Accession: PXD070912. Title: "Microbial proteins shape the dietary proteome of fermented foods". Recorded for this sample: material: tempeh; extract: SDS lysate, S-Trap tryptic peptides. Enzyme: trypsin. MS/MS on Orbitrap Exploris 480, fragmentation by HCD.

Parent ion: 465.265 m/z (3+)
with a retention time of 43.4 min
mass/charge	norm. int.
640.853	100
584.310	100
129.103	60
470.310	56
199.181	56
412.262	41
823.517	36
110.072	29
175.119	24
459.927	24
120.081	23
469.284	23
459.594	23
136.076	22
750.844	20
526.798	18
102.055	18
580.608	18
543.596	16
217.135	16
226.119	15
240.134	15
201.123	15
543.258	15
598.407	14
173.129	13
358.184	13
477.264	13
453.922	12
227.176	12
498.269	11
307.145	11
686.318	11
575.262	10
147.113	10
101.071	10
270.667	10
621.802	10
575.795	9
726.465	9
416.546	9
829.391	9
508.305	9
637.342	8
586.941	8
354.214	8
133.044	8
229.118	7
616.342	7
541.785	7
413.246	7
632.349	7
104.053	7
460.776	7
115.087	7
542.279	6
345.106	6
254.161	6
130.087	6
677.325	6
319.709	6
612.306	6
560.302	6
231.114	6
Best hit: ILDDNPQKPVVR
Estimated confidence: 99%
Lower-ranked matches: -
Modifications: none | Formula: C61H104N18O19 | Calculated mass: 1392.7725 Da | Share of listed intensity explained: 54% | Bonds covered: 9 of 11 | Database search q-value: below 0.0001
Peak assignments:
175.119 → y1
470.310 → y4
598.407 → y5
726.465 → y6
823.517 → y7
412.262 → y7 2+
469.284 → y8 2+
526.798 → y9 2+
584.310 → y10 2+
640.853 → y11 2+
227.176 → b2
575.795 → y10-NH3 2+
199.181 → a2
459.594 → precursor-NH3 3+
201.123 → internal LD-CO
226.119 → internal PQ
229.118 → internal LD
345.106 → internal DDN
354.214 → internal PQK
101.071 → Imm-Q
459.927 → precursor-NH3 3+ M+1